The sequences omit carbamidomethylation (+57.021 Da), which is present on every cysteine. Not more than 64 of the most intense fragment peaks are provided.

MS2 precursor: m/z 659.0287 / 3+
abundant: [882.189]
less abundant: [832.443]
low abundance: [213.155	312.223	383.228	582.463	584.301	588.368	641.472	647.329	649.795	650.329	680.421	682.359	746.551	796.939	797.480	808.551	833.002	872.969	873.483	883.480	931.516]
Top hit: IVVATKPQDNTQLSGLYK - 90%
Monoisotopic mass: 1974.0786 Da | Precursor mass error: -7.2 ppm | Share of listed intensity explained: 27%
Fragment matches:
832.443  y(15)²⁺
213.155  b(2)
796.939  y(14)²⁺
872.969  y(16)-H2O²⁺
873.483  y(16)-NH3²⁺
312.223  b(3)
931.516  y(17)²⁺
680.421  y(6)
584.301  b(11)²⁺
682.359  y(12)²⁺

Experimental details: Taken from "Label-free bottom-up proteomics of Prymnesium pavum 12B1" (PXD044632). Sample from Prymnesium parvum. Sample conditions: strain: 12B1; material: lyophilized cell pellet; extract: tryptic peptides (urea/SDS lysate). The enzyme used for digestion was trypsin. The instrument in this experiment was Orbitrap Fusion; ions were fragmented by CID.